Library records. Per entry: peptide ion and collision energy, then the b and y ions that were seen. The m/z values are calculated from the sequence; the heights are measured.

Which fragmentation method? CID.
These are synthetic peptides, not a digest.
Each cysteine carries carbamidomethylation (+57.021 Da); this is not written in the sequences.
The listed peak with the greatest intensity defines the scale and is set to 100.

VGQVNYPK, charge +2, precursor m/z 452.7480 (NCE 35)
147.113	6	y1
157.097	16	b2
244.166	58	y2
285.156	51	b3
374.703	93	y6^2+
384.224	23	b4
403.214	19	y7^2+
407.229	25	y3
498.267	9	b5
521.272	70	y4
620.340	100	y5
661.330	21	b6
748.399	41	y6
758.383	7	b7
805.420	69	y7

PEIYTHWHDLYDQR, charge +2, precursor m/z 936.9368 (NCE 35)
303.178	64	y2
340.187	7	b3
418.204	5	y3
473.723	3	y7^2+
503.250	6	b4
532.751	1	b8^2+
566.762	4	y8^2+
581.268	11	y4
604.298	5	b5
635.292	8	y9^2+
685.815	7	y10^2+
694.352	78	y5
741.357	24	b6
767.347	24	y11^2+
785.852	2	b12^2+
809.379	32	y6
823.889	52	y12^2+
849.881	10	b13^2+
888.410	2	y13^2+
927.436	50	b7
946.438	36	y7
1064.495	18	b8
1132.517	63	y8
1179.522	44	b9
1269.576	35	y9
1292.606	11	b10
1370.624	21	y10
1455.669	7	b11
1533.687	8	y11
1570.696	100	b12
1698.755	3	b13

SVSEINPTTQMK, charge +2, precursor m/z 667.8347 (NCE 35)
274.140	3	b3
278.153	5	y2
403.182	13	b4
406.212	7	y3
466.747	5	y8^2+
507.260	11	y4
516.266	28	b5
531.268	4	y9^2+
574.784	60	y10^2+
608.307	4	y5
624.319	3	y11^2+
630.309	30	b6
705.360	77	y6
727.362	2	b7
819.403	100	y7
828.410	5	b8
929.457	4	b9
932.487	30	y8
1057.516	6	b10
1061.530	8	y9
1148.562	24	y10
1188.557	12	b11

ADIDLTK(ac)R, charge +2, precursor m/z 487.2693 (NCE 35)
175.119	6	y1
187.071	7	b2
280.182	1	y4^2+
300.155	17	b3
345.224	22	y2
394.237	82	y6^2+
415.182	29	b4
446.272	90	y3
451.751	5	y7^2+
528.266	41	b5
559.356	47	y4
629.314	10	b6
674.383	100	y5
787.467	20	y6
799.420	8	b7
902.494	1	y7

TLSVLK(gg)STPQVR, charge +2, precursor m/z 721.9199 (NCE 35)
215.139	2	b2
274.187	3	y2
302.171	2	b3
401.239	4	b4
402.246	3	y3
422.250	1	b7^2+
465.262	8	y7^2+
499.299	100	y4
514.324	6	b5
521.301	1	b9^2+
521.804	22	y8^2+
571.338	16	y9^2+
585.330	1	b10^2+
600.346	55	y5
614.854	41	y10^2+
634.864	1	b11^2+
671.396	2	y11^2+
687.378	84	y6
756.461	36	b6
843.493	16	b7
929.516	44	y7
944.541	39	b8
1041.594	1	b9
1042.600	25	y8
1141.669	4	y9
1169.652	2	b10
1228.701	6	y10
1268.721	11	b11

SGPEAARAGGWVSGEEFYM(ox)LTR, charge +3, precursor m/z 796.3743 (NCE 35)
276.167	14	y2
335.169	2	b7^2+
350.178	1	y5^2+
371.156	3	b4
389.251	17	y3
423.713	2	y6^2+
442.193	6	b5
488.234	2	y7^2+
513.230	6	b6
520.749	26	b11^2+
536.286	28	y4
552.755	4	y8^2+
570.283	52	b12^2+
581.266	7	y9^2+
613.799	44	b13^2+
624.782	28	y10^2+
642.310	10	b14^2+
669.331	14	b7
674.316	20	y11^2+
699.349	59	y5
706.831	51	b15^2+
740.369	11	b8
767.356	21	y12^2+
771.353	76	b16^2+
824.377	8	y14^2+
844.887	32	b17^2+
846.418	56	y6
854.411	8	b10
859.896	22	y15^2+
926.418	45	b18^2+
937.946	13	y16^2+
973.465	26	y17^2+
975.460	38	y7
999.936	53	b19^2+
1008.983	17	y18^2+
1040.491	24	b11
1056.478	78	b20^2+
1073.505	6	y19^2+
1104.503	15	y8
1107.002	100	b21^2+
1122.031	4	y20^2+
1139.559	29	b12
1161.525	37	y9
1226.591	6	b13
1248.557	52	y10
1283.613	3	b14
1347.625	10	y11
1412.655	4	b15
1541.698	2	b16

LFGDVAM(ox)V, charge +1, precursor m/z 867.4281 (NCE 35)
261.160	4	b2
265.122	12	y2
318.181	5	b3
336.159	32	y3
433.208	24	b4
435.227	15	y4
532.277	69	b5
550.254	13	y5
603.314	89	b6
607.276	56	y6
750.349	100	b7
754.344	15	y7

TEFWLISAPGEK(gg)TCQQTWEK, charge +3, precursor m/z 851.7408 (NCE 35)
378.166	10	b3
462.235	2	y3
540.743	1	y8^2+
563.282	4	y4
564.245	12	b4
661.812	5	y9^2+
677.329	21	b5
691.341	3	y5
726.333	3	y10^2+
754.844	3	y11^2+
787.896	3	b13^2+
790.413	37	b6
803.370	87	y12^2+
819.400	6	y6
838.888	27	y13^2+
877.445	5	b7
882.404	100	y14^2+
931.941	3	b15^2+
938.947	62	y15^2+
948.483	9	b8
979.430	4	y7
995.489	48	y16^2+
995.970	81	b16^2+
1045.535	2	b9
1046.494	2	b17^2+
1080.478	5	y8
1088.528	23	y17^2+
1139.533	1	b18^2+
1162.062	74	y18^2+
1605.733	2	y12

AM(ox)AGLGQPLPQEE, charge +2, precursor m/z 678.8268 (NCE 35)
277.103	3	y2
290.117	2	b3
347.138	2	b4
405.162	1	y3
460.222	18	b5
502.214	89	y4
517.244	7	b6
615.298	5	y5
645.302	48	b7
712.351	56	y6
742.355	3	b8
840.410	9	y7
855.439	100	b9
897.431	27	y8
952.492	3	b10
1010.515	5	y9
1067.537	5	y10
1080.551	11	b11
1209.593	4	b12